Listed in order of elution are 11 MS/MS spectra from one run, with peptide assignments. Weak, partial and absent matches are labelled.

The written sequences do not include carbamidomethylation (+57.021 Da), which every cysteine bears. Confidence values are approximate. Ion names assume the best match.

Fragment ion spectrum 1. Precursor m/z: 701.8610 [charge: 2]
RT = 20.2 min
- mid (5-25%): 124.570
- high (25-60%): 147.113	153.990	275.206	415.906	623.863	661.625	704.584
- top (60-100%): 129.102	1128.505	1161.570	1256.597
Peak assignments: 129.10 y1-H2O | 147.11 y1 | 275.21 y2 | 1128.51 b9 | 1161.57 y9 | 1256.60 b10
Interpretation: LQEEEDREVKK [90%]
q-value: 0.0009 | Protein match: Ras association domain-containing protein 2 (RASSF2, P50749) | Protein's organism: Homo sapiens

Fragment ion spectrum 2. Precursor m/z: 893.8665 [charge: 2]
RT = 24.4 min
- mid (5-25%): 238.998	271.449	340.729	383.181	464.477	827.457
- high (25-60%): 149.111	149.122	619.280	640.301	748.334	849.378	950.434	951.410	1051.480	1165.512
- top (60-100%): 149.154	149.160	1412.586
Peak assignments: 748.33 y6 | 849.38 y7 | 950.43 y8 | 1051.48 y9 | 1165.51 y10 | 1412.59 y12
Interpretation: GSTESCNTTTEDEDLK [90%]
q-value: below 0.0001 | Protein match: Calcium/calmodulin-dependent protein kinase type II subunit gamma (CAMK2G, Q13555) | Protein's organism: Homo sapiens

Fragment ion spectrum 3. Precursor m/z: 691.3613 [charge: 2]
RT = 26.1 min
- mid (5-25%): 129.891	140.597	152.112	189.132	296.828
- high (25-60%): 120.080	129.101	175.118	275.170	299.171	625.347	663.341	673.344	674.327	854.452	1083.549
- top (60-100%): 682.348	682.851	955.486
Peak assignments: 175.12 y1 | 299.17 b3 | 625.35 y5 | 682.35 p-H2O 2+ | 682.85 p-NH3 2+ | 854.45 y7 | 955.49 y8 | 1083.55 y9
Interpretation: QGLQTTQAHLER [90%]
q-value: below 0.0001 | Protein match: GTPase-activating protein and VPS9 domain-containing protein 1 (GAPVD1, Q14C86) | Protein's organism: Homo sapiens

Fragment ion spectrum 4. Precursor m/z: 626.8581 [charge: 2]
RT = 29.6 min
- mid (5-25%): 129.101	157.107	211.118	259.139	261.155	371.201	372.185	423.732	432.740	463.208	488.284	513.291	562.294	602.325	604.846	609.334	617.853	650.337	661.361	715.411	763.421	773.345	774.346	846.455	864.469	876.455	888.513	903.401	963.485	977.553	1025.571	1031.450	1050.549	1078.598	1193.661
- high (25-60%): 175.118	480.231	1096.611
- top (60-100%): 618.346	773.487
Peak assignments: 157.11 y1-H2O | 175.12 y1 | 211.12 b2-NH3 | 259.14 y2-NH3 | 423.73 b8-H2O 2+ | 432.74 b8 2+ | 463.21 b4-NH3 | 480.23 b4 | 513.29 y9 2+ | 617.85 p-H2O 2+ | 618.35 p-NH3 2+ | 650.34 b6 | 763.42 b7 | 773.49 y7 | 846.46 b8-H2O | 864.47 b8 | 888.51 y8 | 977.55 b9 | 1025.57 y9 | 1078.60 b10 | 1096.61 y10
Interpretation: RAHDAVLTLTR [99%]
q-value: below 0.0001 | Protein match: Retinal guanylyl cyclase 1 (GUCY2D, Q02846) | Protein's organism: Homo sapiens

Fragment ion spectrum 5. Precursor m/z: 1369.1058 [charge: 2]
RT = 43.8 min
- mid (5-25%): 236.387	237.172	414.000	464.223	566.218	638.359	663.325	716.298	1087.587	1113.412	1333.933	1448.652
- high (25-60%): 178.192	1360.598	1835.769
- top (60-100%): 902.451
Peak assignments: 663.33 y6 | 716.30 b14-NH3 2+ | 902.45 y9 | 1360.60 p-NH3 2+ | 1835.77 b19
Interpretation: NLGFGGGSEENKEEGGASDPAAAQGMTR [60%]

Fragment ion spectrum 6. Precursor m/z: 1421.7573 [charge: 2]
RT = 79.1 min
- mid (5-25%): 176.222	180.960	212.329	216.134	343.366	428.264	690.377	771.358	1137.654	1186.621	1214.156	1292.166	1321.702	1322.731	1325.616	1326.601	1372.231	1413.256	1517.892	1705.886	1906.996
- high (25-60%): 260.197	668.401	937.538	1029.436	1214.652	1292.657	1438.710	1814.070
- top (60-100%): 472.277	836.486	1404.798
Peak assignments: 216.13 int SK | 260.20 y2 | 472.28 y4 | 668.40 y6 | 771.36 b7 | 836.49 y8 | 937.54 y9 | 1029.44 b9 | 1137.65 y11 | 1214.16 y23 2+ | 1214.65 y23 2+ isotope | 1292.17 b25 2+ | 1292.66 b25 2+ isotope | 1321.70 y25 2+ | 1325.62 b12 | 1404.80 y14 | 1413.26 p-NH3 2+ | 1438.71 b13 | 1517.89 y15 | 1705.89 b16 | 1814.07 y18
Interpretation: AESKPEEEEPAKLPAVTVTPAPVPDIK [90%]
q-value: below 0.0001 | Protein match: Sodium/potassium/calcium exchanger 1 (SLC24A1, O60721) | Protein's organism: Homo sapiens

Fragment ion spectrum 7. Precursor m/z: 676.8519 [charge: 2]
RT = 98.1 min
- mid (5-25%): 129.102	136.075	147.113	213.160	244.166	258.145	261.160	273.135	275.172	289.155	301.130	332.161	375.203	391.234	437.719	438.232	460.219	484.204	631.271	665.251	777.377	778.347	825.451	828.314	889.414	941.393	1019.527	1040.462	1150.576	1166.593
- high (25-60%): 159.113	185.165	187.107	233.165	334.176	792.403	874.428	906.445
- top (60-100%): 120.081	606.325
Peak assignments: 120.08 imm F | 129.10 y1-H2O | 136.08 imm Y | 147.11 y1 | 159.11 a2 | 187.11 b2 | 233.17 int FL-CO | 258.15 y2-NH3 | 261.16 int FL | 273.14 int NW-CO | 275.17 y2 | 301.13 int NW | 332.16 int PAY | 334.18 b3 | 375.20 int FLN | 438.23 y3 | 460.22 int PAYQ | 606.33 y5 | 792.40 y6 | 889.41 y7-NH3 | 906.45 y7 | 1019.53 y8 | 1166.59 y9
Interpretation: SVFLNWPAYQK [99%]
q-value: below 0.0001 | Protein match: Leucine-rich repeat, immunoglobulin-like domain and transmembrane domain-containing protein 2 (LRIT2, A6NDA9) | Protein's organism: Homo sapiens
Probably mixed in: VLGFCHYYLPEEQFPK, 3+, precursor 676.33. Ions: 213.16 b2 | 244.17 y2 | 391.23 y3 | 777.38 y6 | 874.43 y7 | 1040.46 b8 | 1150.58 y9

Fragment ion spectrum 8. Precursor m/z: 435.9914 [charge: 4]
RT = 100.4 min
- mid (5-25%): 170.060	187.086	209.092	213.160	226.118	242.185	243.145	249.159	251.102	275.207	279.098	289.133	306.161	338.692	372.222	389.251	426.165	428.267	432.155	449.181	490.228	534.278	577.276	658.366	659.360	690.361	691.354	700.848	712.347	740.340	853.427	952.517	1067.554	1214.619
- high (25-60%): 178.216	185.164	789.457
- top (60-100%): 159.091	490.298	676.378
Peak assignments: 159.09 imm W | 185.16 a2 | 213.16 b2 | 242.19 int IK | 243.15 int NK | 251.10 int DY-CO | 275.21 y2 | 279.10 int DY | 338.69 y5 2+ | 372.22 y3-NH3 | 389.25 y3 | 426.17 int FDY | 428.27 int IKW | 449.18 int WFD | 490.30 y4 | 534.28 y8 2+ | 577.28 int KWFD | 658.37 y5-H2O | 676.38 y5 | 700.85 y10 2+ | 789.46 y6 | 952.52 y7 | 1067.55 y8 | 1214.62 y9
Interpretation: VIKWFDYLWTNKK [99%]
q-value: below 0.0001 | Protein match: Cyclic nucleotide-gated channel alpha-1 (CNGA1, P29973) | Protein's organism: Homo sapiens

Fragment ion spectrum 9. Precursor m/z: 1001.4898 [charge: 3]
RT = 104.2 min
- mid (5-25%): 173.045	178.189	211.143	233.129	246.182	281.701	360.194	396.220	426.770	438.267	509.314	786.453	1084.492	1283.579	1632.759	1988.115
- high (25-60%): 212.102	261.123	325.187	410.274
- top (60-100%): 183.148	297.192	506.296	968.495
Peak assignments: 183.15 int PI-CO | 211.14 int PI | 212.10 b3 | 233.13 int PY-CO | 246.18 y2 | 261.12 int PY | 297.19 a4 | 325.19 b4 | 360.19 int PYV | 410.27 a5 | 438.27 b5 | 506.30 y4 | 509.31 b6 | 968.50 y8 | 1084.49 y18 2+ | 1632.76 y14
Interpretation: GGPIIAVQVENEYGSYNKDPAYMPYVK [90%]
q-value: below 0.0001 | Protein match: Beta-galactosidase-1-like protein 2 (GLB1L2, Q8IW92) | Protein's organism: Homo sapiens

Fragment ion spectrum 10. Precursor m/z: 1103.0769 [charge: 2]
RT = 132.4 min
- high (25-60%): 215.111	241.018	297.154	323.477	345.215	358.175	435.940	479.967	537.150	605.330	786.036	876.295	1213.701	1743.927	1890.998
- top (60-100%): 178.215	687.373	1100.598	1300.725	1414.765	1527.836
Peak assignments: 297.15 b3-H2O | 687.37 y7 | 1100.60 y11 | 1213.70 y12 | 1300.73 y13 | 1414.77 y14 | 1527.84 y15 | 1743.93 y17 | 1891.00 y18
Interpretation: DKAFTDLNSINSVLGGGILDR [90%]
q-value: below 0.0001 | Protein match: Prominin-1 (PROM1, O43490) | Protein's organism: Homo sapiens

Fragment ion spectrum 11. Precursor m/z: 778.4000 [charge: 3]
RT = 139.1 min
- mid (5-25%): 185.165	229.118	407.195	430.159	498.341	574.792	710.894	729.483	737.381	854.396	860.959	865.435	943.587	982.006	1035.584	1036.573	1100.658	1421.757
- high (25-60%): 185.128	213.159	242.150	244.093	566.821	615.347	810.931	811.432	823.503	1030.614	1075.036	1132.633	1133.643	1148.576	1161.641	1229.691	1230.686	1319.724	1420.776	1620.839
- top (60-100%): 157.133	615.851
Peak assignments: 157.13 a2 | 185.13 b2 | 242.15 b3 | 430.16 int GEDQ | 710.89 y13 2+ | 729.48 y6 | 810.93 y15 2+ | 811.43 y15 2+ isotope | 943.59 y8 | 982.01 y18 2+ | 1030.61 y9 | 1075.04 y20 2+ | 1161.64 y10 | 1319.72 y12 | 1420.78 y13 | 1620.84 y15
Interpretation: ALGEDQVAETSAMSDVLKDILK [90%]
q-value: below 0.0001 | Protein match: C2 domain-containing protein 2 (C2CD2, Q9Y426) | Protein's organism: Homo sapiens
Probably mixed in: LVLPPPDPLDLPLR, 2+, precursor 777.96. Ions: 213.16 b2 | 498.34 y4 | 823.50 y7 | 1035.58 y9 | 1132.63 y10 | 1229.69 y11

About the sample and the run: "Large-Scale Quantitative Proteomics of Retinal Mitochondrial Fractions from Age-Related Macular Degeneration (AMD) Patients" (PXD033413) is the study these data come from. The sample was obtained from Homo sapiens. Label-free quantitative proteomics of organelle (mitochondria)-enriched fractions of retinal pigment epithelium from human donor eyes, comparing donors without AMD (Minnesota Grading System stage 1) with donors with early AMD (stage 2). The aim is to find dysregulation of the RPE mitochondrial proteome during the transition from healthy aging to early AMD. The proteins had been digested by trypsin. The experiment used Orbitrap Fusion Lumos as its mass spectrometer.